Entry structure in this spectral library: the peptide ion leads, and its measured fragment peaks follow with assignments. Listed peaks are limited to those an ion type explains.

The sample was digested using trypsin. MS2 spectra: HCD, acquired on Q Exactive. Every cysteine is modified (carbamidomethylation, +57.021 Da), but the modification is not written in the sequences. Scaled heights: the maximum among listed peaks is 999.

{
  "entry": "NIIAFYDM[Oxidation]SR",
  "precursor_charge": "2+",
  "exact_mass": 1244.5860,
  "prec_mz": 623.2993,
  "mass": [104.053,120.081,136.076,157.133,175.119,185.128,200.139,228.134,245.124,262.151,323.207,341.219,345.189,409.185,412.256,417.673,460.214,524.217,687.275,770.348,834.344,841.384,905.383,954.467,1018.466],
  "intensity": [19,58,43,30,48,45,999,453,15,15,19,160,69,57,25,15,19,52,127,208,182,449,300,404,238],
  "ion": ["imm(M)","imm(F)","imm(Y)","internal-IA-CO","y1","internal-IA","a2","b2","y2-NH3","y2","b3-H2O","b3","y3-CH4SO","y3","b4","y6²⁺","y4-CH4SO","y4","y5","y6-CH4SO","y6","y7-CH4SO","y7","y8-CH4SO","y8"]
}
Posterior probability: 99%

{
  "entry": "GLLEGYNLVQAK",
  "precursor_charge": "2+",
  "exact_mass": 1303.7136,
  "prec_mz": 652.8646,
  "mass": [129.102,130.086,136.076,143.118,147.113,171.113,199.181,200.139,201.124,215.139,218.150,227.176,228.134,243.134,284.196,300.156,328.198,329.182,335.135,346.210,445.278,448.220,502.265,558.362,672.408,892.490,1021.531,1134.606],
  "intensity": [183,89,181,744,194,669,119,112,61,335,218,64,113,388,348,146,317,325,126,436,439,142,60,140,251,999,782,161],
  "ion": ["y1-H2O","y1-NH3","imm(Y)","a2","y1","b2","internal-LL-CO","y2-H2O","y2-NH3","internal-LE-CO","y2","internal-LL","internal-NL","internal-LE","b3","internal-LEG","y3-H2O","y3-NH3","internal-GYN","y3","y4","internal-GYNL","y9-H2O²⁺","y5","y6","y8","y9","y10"]
}
Posterior probability: 99%

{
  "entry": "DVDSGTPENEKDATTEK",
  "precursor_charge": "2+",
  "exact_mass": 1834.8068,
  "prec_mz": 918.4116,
  "mass": [129.103,130.086,147.113,187.108,215.103,227.104,258.145,276.154,330.132,361.137,377.202,417.160,470.187,474.187,549.290,575.236,631.300,664.318,672.814,681.817,710.337,713.310,753.844,754.348,792.406,811.362,909.402,1035.489,1164.519,1244.578,1261.588,1362.628],
  "intensity": [74,95,150,452,256,90,105,89,235,87,155,95,116,88,163,123,500,145,77,97,74,73,168,201,116,147,190,195,94,155,999,117],
  "ion": ["y1-H2O","y1-NH3","y1","a2","b2","internal-PE","y2-H2O","y2","b3","internal-DSGT","y3","b4","internal-PENE","b5","y5","b6","y11²⁺","y6","y12-H2O²⁺","y12²⁺","y13²⁺","internal-PENEKD","y14²⁺","y14²⁺ iso1","y7","y15²⁺","precursor-H2O²⁺","y9","y10","y11-NH3","y11","y12"]
}
Posterior probability: 99%

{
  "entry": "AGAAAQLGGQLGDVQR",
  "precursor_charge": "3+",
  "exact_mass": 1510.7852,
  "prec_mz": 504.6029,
  "mass": [101.072,115.051,129.066,171.113,175.119,186.087,200.103,228.135,243.110,271.142,303.178,342.177,385.220,402.246,470.237,517.273,574.294,687.375,929.474],
  "intensity": [223,99,70,84,220,71,270,111,87,267,111,153,65,308,163,145,999,419,166],
  "ion": ["a2","internal-GG","b2","internal-LG","y1","internal-GQ","b3","internal-VQ","internal-GGQ","b4","y2","b5","y3-NH3","y3","b6","y4","y5","y6","y9"]
}
Posterior probability: 99%